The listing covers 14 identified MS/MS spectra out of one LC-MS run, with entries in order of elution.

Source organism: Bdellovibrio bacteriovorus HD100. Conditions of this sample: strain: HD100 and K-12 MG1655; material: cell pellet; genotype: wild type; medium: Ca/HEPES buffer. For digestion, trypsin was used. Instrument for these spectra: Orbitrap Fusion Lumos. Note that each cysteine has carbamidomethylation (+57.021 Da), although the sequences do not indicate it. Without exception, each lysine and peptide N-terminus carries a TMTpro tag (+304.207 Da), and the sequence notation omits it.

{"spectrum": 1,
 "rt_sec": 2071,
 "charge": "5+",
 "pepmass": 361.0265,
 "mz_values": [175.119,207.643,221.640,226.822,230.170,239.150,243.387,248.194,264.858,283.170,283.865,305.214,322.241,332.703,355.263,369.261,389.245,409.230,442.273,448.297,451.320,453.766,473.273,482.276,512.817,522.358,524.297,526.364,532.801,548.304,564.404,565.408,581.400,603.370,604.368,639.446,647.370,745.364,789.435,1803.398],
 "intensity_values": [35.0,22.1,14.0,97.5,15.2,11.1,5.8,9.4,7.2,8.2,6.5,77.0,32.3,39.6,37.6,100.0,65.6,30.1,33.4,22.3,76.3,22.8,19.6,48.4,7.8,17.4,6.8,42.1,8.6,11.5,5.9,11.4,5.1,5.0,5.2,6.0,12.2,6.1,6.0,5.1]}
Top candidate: KTGELVRPHR (very strong)
PTMs: only the fixed ones; Precursor error: -1.0 ppm; Organism: Bdellovibrio bacteriovorus
Ion assignments: y1 = 175.119; y4++ = 283.170; tag ion = 305.214; y5++ = 332.703; b1++ = 369.261; y6++ = 389.245; y3 = 409.230; b3++ = 448.297; y7++ = 453.766; y8-H2O++ = 473.273; y8++ = 482.276; b4++ = 512.817; y9++ = 532.801; y4-NH3 = 548.304; y5-NH3 = 647.370

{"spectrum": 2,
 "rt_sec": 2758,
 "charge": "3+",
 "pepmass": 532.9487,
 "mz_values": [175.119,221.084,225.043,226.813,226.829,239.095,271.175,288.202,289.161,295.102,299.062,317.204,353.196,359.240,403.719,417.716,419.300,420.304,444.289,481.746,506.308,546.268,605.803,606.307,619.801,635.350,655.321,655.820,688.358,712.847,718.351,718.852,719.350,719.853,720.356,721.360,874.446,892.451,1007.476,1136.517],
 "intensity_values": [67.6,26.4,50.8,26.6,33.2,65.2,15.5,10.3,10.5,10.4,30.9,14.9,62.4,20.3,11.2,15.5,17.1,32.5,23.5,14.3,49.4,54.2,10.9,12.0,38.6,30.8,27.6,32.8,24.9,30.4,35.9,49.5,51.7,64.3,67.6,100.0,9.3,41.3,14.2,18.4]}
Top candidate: REDEQEFALR (very strong)
PTMs: only the fixed ones; Precursor error: +0.9 ppm; Organism: Bdellovibrio bacteriovorus
Ion assignments: y1 = 175.119; y2-NH3 = 271.175; y2 = 288.202; b3++ = 353.196; y3 = 359.240; b4++ = 417.716; b5++ = 481.746; y4 = 506.308; b6++ = 546.268; b7++ = 619.801; y5 = 635.350; b8++ = 655.321; b8++ isotope = 655.820; b3-NH3 = 688.358; y7-H2O = 874.446; y7 = 892.451; y8 = 1007.476; y9 = 1136.517

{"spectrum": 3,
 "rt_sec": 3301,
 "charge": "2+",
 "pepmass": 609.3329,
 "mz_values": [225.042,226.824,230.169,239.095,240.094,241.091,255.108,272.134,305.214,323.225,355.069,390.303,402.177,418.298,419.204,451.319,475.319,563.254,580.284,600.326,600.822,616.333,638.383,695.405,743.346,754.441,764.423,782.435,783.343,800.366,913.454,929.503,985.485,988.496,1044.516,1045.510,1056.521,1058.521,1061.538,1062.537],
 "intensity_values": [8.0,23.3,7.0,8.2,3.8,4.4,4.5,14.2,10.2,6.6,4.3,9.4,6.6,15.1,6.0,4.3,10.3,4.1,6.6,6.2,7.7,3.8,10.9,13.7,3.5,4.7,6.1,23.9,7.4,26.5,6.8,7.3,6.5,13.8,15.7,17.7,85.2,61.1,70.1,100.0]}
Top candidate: LGYGSFNR (very strong)
PTMs: only the fixed ones; Precursor error: -1.0 ppm; Organism: Bdellovibrio bacteriovorus
Ion assignments: y2-NH3 = 272.134; tag ion = 305.214; a1 = 390.303; b1 = 418.298; y3-NH3 = 419.204; b2 = 475.319; y5-NH3 = 563.254; y5 = 580.284; p-H2O++ = 600.326; p-NH3++ = 600.822; b3 = 638.383; b4 = 695.405; y6 = 743.346; a5 = 754.441; b5-H2O = 764.423; b5 = 782.435; y7-NH3 = 783.343; y7 = 800.366; b6 = 929.503

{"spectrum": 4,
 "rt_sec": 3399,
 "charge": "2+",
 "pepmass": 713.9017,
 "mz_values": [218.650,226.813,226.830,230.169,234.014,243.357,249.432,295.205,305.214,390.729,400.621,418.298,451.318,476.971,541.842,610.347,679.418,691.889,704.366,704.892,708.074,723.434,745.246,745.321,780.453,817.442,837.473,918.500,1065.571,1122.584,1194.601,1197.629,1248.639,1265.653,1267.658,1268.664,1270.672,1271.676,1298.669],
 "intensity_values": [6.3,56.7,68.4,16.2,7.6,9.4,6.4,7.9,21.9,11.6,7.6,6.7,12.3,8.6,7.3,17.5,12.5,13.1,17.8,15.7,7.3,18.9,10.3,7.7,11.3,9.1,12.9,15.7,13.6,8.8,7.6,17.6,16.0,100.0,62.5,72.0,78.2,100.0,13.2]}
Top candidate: GFTLGGQSTVR (strong)
PTMs: only the fixed ones; Precursor error: -0.9 ppm; Organism: Bdellovibrio bacteriovorus
Ion assignments: tag ion = 305.214; b3 = 610.347; y7 = 704.366; p-H2O++ = 704.892; b4 = 723.434; b5 = 780.453; y8 = 817.442; b6 = 837.473; y9 = 918.500; y10 = 1065.571

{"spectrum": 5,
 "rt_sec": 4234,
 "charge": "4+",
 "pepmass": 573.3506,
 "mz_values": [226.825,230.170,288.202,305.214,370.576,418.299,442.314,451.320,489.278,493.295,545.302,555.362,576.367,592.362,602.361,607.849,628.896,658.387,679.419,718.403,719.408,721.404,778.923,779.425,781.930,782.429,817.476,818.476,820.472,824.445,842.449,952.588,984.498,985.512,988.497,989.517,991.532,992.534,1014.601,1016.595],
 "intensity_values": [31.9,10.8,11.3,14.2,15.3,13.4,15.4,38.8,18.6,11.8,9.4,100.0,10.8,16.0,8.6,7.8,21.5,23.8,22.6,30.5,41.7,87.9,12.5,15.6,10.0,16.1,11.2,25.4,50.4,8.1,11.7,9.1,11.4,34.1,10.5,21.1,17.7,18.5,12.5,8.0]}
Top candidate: TSVEVITFPEKK (very strong)
PTMs: only the fixed ones; Precursor error: -1.4 ppm; Organism: Bdellovibrio bacteriovorus
Ion assignments: tag ion = 305.214; y4+++ = 370.576; y2++ = 442.314; y1 = 451.320; b2 = 493.295; y4++ = 555.362; b3 = 592.362; y5++ = 628.896; y6++ = 679.419; b4 = 721.404; b5 = 820.472; b7-H2O = 1016.595

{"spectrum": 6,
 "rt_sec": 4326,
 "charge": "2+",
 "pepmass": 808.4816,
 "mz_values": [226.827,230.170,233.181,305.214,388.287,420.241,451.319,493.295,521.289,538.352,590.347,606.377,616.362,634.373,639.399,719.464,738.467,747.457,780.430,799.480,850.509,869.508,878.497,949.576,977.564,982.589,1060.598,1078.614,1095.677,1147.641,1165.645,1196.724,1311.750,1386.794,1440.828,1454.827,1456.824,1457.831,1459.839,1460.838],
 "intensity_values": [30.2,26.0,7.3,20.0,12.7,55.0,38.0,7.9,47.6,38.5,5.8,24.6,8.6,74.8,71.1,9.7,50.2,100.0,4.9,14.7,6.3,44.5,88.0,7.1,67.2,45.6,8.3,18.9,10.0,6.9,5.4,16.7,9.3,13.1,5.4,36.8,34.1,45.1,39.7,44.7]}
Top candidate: DTILMVTSK (very strong)
PTMs: only the fixed ones; Precursor error: -1.6 ppm; Organism: Bdellovibrio bacteriovorus
Ion assignments: tag ion = 305.214; b1 = 420.241; y1 = 451.319; a2 = 493.295; b2 = 521.289; y2 = 538.352; y8-NH3++ = 590.347; a3 = 606.377; b3-H2O = 616.362; b3 = 634.373; y3 = 639.399; a4 = 719.464; y4 = 738.467; b4 = 747.457; p-H2O++ = 799.480; y5 = 869.508; b5 = 878.497; a6 = 949.576; b6 = 977.564; y6 = 982.589; b7-H2O = 1060.598; b7 = 1078.614; y7 = 1095.677; b8-H2O = 1147.641; b8 = 1165.645; y8 = 1196.724

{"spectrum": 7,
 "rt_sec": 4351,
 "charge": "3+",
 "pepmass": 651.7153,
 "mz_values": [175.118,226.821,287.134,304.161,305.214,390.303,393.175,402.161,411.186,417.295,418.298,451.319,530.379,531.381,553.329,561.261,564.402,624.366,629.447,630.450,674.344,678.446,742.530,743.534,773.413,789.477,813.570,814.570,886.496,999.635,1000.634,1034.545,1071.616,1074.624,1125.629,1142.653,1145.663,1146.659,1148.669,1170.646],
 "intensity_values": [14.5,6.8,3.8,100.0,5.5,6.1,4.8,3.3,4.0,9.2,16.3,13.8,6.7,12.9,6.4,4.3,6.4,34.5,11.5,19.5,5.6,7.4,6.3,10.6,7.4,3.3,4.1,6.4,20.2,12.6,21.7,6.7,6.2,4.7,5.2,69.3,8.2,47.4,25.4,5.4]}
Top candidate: TFAPPSEIQNLK (strong)
PTMs: only the fixed ones; Precursor error: +0.6 ppm; Organism: Bdellovibrio bacteriovorus
Ion assignments: tag ion = 305.214; y1 = 451.319; b2 = 553.329; y2 = 564.402; b3 = 624.366; y3 = 678.446; y4-NH3 = 789.477; b7 = 1034.545
Apparently also in the isolation window: ILVIAADER/2 at m/z 652.40, with y1 = 175.118; y2 = 304.161; b2 = 531.381; y5 = 561.261; b3 = 630.450; y6 = 674.344; b4 = 743.534; y7 = 773.413; b5 = 814.570; y8 = 886.496; b7 = 1000.634

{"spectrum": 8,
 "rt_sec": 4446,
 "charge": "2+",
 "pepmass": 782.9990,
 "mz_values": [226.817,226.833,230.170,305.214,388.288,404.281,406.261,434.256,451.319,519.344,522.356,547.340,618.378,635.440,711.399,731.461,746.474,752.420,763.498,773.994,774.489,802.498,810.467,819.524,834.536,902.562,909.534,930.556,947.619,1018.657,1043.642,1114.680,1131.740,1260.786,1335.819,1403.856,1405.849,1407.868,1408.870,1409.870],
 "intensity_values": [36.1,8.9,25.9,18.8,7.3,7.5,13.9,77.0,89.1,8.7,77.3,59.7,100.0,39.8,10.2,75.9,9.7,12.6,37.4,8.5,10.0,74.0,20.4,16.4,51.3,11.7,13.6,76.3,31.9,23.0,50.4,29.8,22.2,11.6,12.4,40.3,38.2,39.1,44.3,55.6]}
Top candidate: ELALAQIAK (very strong)
PTMs: only the fixed ones; Precursor error: -0.7 ppm; Organism: Bdellovibrio bacteriovorus
Ion assignments: tag ion = 305.214; a1 = 406.261; b1 = 434.256; y1 = 451.319; a2 = 519.344; y2 = 522.356; b2 = 547.340; b3 = 618.378; y3 = 635.440; b4 = 731.461; y4-NH3 = 746.474; y4 = 763.498; p-H2O++ = 773.994; p-NH3++ = 774.489; b5 = 802.498; y5 = 834.536; a6 = 902.562; b6 = 930.556; y6 = 947.619; y7 = 1018.657; b7 = 1043.642; b8 = 1114.680; y8 = 1131.740

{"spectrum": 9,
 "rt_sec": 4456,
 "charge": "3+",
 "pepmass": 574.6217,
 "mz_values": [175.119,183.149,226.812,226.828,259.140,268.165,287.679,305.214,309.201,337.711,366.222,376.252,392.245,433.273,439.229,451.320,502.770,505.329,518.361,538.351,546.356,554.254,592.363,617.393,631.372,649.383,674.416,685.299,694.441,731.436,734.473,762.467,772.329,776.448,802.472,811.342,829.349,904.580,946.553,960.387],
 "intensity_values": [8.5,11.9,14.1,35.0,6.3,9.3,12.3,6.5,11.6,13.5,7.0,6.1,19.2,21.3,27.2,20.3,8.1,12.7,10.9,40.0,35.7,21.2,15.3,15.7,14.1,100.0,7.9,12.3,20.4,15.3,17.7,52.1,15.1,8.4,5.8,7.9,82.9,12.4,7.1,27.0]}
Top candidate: SISGLMGSMDYTR (very strong)
PTMs: only the fixed ones; Precursor error: -0.9 ppm; Organism: Bdellovibrio bacteriovorus
Ion assignments: y1 = 175.119; y2-NH3 = 259.140; tag ion = 305.214; b1 = 392.245; y3 = 439.229; b2 = 505.329; y4 = 554.254; b3 = 592.363; b4-H2O = 631.372; b4 = 649.383; y5 = 685.299; a5 = 734.473; b5 = 762.467; y6 = 772.329; y7-H2O = 811.342; y7 = 829.349; y8 = 960.387
Apparently also in the isolation window: AGIAGGADSSSVLPIGVSK/4 at m/z 574.34, with b2 = 433.273; y1 = 451.320; y2 = 538.351; b3 = 546.356; b4 = 617.393; b5 = 674.416; y4 = 694.441; b6 = 731.436; b7 = 802.472; y6 = 904.580

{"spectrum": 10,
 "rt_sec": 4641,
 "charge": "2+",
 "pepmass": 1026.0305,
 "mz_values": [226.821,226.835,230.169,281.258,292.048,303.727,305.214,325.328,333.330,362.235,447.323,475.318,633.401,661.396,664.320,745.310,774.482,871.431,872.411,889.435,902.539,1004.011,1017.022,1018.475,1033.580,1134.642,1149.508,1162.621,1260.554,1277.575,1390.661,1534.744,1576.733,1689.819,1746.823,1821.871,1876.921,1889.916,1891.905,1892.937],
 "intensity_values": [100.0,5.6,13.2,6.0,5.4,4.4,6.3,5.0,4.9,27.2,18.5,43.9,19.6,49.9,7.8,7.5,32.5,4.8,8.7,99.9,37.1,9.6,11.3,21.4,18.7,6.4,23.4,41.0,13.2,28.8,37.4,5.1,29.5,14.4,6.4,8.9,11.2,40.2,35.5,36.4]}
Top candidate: GLWLQMEPGATASTER (very strong)
PTMs: only the fixed ones; Precursor error: -0.7 ppm; Organism: Bdellovibrio bacteriovorus
Ion assignments: tag ion = 305.214; b1 = 362.235; a2 = 447.323; b2 = 475.318; a3 = 633.401; b3 = 661.396; y6 = 664.320; b4 = 774.482; y9-H2O = 871.431; y9-NH3 = 872.411; y9 = 889.435; b5 = 902.539; p-H2O++ = 1017.022; y10 = 1018.475; b6 = 1033.580; y11 = 1149.508; b7 = 1162.621; y12-NH3 = 1260.554; y12 = 1277.575; y13 = 1390.661; y14 = 1576.733; y15 = 1689.819; b15 = 1876.921

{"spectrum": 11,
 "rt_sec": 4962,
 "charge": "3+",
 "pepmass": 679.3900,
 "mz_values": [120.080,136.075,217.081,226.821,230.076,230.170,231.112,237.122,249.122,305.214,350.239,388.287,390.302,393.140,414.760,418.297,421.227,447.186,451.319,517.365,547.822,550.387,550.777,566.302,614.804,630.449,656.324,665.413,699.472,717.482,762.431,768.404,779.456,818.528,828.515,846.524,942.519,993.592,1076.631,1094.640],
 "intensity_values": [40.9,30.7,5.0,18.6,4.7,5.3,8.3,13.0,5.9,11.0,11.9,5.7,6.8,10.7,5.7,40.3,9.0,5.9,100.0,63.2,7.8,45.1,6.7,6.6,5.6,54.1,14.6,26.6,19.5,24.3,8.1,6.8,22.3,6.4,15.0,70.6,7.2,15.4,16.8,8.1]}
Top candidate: IVISEFTYNDVK (very strong)
PTMs: only the fixed ones; Precursor error: -0.3 ppm; Organism: Bdellovibrio bacteriovorus
Ion assignments: Imm-F = 120.080; Imm-Y = 136.075; int(SE) = 217.081; int(ND) = 230.076; int(FT-H2O) = 231.112; int(FT) = 249.122; tag ion = 305.214; a1 = 390.302; int(YND) = 393.140; b1 = 418.297; y1 = 451.319; b2 = 517.365; y2 = 550.387; b3 = 630.449; y3 = 665.413; b4-H2O = 699.472; b4 = 717.482; y4-NH3 = 762.431; y4 = 779.456; a5 = 818.528; b5-H2O = 828.515; b5 = 846.524; y5 = 942.519; b6 = 993.592; b7-H2O = 1076.631; b7 = 1094.640

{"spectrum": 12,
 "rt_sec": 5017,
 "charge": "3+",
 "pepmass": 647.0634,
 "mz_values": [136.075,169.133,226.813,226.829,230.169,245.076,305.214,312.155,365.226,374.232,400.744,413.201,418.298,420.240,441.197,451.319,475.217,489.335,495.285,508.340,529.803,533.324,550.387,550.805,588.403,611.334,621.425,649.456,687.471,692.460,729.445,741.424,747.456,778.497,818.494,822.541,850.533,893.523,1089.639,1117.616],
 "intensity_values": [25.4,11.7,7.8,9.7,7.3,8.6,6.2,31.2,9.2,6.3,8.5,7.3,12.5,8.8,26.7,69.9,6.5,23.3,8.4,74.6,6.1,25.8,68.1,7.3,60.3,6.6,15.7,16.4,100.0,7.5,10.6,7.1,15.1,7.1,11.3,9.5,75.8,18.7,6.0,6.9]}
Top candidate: LAVVYPVDEVVK (very strong)
PTMs: only the fixed ones; Precursor error: -0.2 ppm; Organism: Bdellovibrio bacteriovorus
Ion assignments: Imm-Y = 136.075; int(DE) = 245.076; tag ion = 305.214; int(PVD) = 312.155; b1 = 418.298; int(PVDE) = 441.197; y1 = 451.319; int(YPVD) = 475.217; b2 = 489.335; y2 = 550.387; b3 = 588.403; y3 = 649.456; b4 = 687.471; y4 = 778.497; a5 = 822.541; b5 = 850.533; y5 = 893.523; y7 = 1089.639
Apparently also in the isolation window: DLLTANGQIFTVQGEAIGK/4 at m/z 646.62, with y2 = 508.340; b2 = 533.324; y3 = 621.425; y4 = 692.460; b4 = 747.456; b5 = 818.494; b8 = 1117.616

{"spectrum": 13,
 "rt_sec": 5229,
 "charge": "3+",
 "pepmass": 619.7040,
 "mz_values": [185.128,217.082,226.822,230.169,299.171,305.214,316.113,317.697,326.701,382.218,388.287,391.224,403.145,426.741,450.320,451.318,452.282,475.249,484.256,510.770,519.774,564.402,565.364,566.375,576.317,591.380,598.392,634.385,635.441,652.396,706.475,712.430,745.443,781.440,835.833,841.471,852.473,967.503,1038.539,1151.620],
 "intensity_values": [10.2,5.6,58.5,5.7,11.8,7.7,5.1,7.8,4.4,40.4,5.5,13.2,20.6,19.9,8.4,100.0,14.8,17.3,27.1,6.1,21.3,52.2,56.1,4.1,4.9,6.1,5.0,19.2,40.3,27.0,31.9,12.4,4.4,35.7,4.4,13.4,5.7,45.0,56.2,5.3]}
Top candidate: FISEADALAALK (very strong)
PTMs: only the fixed ones; Precursor error: -0.1 ppm; Organism: Bdellovibrio bacteriovorus
Ion assignments: int(AL) = 185.128; int(SE) = 217.082; tag ion = 305.214; int(EAD) = 316.113; int(SEAD) = 403.145; y1 = 451.318; b1 = 452.282; y2 = 564.402; b2 = 565.364; b3-H2O = 634.385; y3 = 635.441; b3 = 652.396; y4 = 706.475; b4 = 781.440; b5 = 852.473; b6 = 967.503; b7 = 1038.539; b8 = 1151.620

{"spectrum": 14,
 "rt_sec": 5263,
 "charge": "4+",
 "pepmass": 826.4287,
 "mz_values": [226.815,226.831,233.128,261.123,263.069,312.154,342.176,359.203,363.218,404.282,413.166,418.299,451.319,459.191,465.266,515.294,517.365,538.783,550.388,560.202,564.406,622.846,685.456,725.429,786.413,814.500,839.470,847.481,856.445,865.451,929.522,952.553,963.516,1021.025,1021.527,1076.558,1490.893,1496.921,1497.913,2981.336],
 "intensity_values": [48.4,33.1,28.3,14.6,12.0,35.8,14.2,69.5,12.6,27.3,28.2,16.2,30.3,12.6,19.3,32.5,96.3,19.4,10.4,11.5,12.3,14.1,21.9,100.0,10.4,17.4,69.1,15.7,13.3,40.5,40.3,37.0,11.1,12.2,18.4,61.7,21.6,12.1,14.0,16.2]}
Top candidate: VLPAEDM(+15.99)PYLADGTPVDM(+15.99)VLNPLGVPSR (strong)
PTMs: oxidation on M7 and oxidation on M18; Precursor error: -1.3 ppm; Organism: Bdellovibrio bacteriovorus
Ion assignments: int(PY-CO) = 233.128; int(PY) = 261.123; int(DM(+15.99)) = 263.069; int(PVD) = 312.154; y3-NH3 = 342.176; y3 = 359.203; y7++ = 363.218; b1 = 404.282; int(PAED) = 413.166; int(PVDM(+15.99)) = 459.191; y5 = 515.294; b2 = 517.365; int(PAEDM(+15.99)) = 560.202; b4 = 685.456; y7 = 725.429; b5 = 814.500; y8 = 839.470; b6 = 929.522; y9 = 952.553; b7 = 1076.558